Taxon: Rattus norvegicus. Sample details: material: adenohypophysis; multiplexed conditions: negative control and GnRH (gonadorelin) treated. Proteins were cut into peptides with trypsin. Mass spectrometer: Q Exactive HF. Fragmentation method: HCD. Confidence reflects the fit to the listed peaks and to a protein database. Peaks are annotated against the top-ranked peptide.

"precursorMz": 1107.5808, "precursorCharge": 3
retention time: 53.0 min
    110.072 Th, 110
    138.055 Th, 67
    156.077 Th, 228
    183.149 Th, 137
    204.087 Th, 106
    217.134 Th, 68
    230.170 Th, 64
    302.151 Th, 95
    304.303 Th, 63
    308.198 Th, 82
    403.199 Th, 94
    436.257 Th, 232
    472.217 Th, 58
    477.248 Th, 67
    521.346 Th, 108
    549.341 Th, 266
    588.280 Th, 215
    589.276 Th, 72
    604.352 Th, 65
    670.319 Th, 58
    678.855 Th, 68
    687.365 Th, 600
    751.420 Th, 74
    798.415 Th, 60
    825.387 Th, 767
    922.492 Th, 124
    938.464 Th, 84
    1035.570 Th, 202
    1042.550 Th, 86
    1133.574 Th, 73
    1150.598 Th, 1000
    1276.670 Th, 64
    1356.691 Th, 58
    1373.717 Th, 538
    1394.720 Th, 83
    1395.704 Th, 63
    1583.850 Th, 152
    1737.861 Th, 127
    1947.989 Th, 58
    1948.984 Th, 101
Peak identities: y1 +H 156.077; y4 +TSQ 472.217; y7 +PQQ 825.387; y8 +I 938.464; y11 +PLQ 1276.670; y12 +P 1373.717; y12++ 687.365; y14 +PL 1583.850; b4 604.352; b5 +F 751.420; b7 +GN 922.492; b8 +L 1035.570; b9 +D 1150.598; b11 +PF 1394.720; b15 1737.861; b17 +PL 1947.989; y12-NH3 1356.691; y12-NH3++ 678.855; b9-NH3 1133.574; int(PFG) 302.151; int(PLP) 308.198; int(PFGT) 403.199; int(QPLP) 436.257; int(PPLQI) 549.341; int(PFGTGQ) 588.280; int(PQQTSQ) 670.319; imm(H) 110.072; whole tag 230.170; b17 isotope 1948.984
Interpretation: [TMT6plex]-LSSSFGNLDPFGTGQPLPPLQIPQQTSQH
Conf.: 0.90
Precursor mass error: +5.0 ppm
Matched intensity: 86%
Bonds covered: 13 of 28
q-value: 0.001
Residues the ladder does not order: L1-S4, G6-N7, P10-F11, G12-Q15, P16-L17, P19-Q21, P23-Q25, T26-Q28